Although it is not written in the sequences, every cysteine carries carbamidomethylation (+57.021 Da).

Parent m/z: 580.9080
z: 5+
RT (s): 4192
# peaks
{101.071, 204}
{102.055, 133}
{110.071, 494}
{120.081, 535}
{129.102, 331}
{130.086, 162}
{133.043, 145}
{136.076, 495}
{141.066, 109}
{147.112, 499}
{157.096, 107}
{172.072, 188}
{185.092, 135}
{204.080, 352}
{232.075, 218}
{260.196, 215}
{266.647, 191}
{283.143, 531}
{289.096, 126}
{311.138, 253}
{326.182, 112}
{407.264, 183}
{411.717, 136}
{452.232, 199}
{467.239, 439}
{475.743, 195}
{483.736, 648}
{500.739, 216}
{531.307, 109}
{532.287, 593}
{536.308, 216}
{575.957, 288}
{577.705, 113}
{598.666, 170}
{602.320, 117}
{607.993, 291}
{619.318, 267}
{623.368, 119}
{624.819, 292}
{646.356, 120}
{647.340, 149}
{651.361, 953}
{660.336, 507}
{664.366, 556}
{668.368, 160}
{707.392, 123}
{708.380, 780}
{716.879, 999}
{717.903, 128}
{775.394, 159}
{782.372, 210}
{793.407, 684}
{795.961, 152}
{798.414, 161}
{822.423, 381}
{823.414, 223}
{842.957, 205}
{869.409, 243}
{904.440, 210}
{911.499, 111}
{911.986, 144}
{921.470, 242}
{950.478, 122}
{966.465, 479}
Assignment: CAGVTVSKLTLNRNGLHLPSYSPYPR [0.90]
Precursor mass error: -3.1 ppm; Intensity explained: 27%; Backbone bonds with an ion: 9 of 25; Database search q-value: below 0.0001; Precursor neutral mass: 2899.504 Da; Order taken from the database: C1-A2, V4-L16, P23-R26
Interpreted peaks:
y4	532.287
y4^2+	266.647
y5	619.318
y6	782.372
y7	869.409
y8	966.465
y8^2+	483.736
b2	232.075
b3	289.096
b16^2+	842.957
b17^3+	607.993
a1	133.043
a2	204.080
Imm-H	110.071
Imm-Y	136.076
Probable co-eluting peptide: RFYLAGNQEQEFLK/3 at m/z 581.63, with y1 147.112, y2 260.196, y3 407.264, b3 467.239, y4 536.308, b5 651.361, y5 664.366, b6 708.380, y6 793.407, b7 822.423, y7 921.470, b8 950.478

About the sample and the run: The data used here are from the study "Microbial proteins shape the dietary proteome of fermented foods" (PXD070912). Conditions of this sample: material: tempeh; extract: SDS lysate, S-Trap tryptic peptides. Digestion protease: trypsin. Note that the data were acquired on Orbitrap Exploris 480 with HCD fragmentation.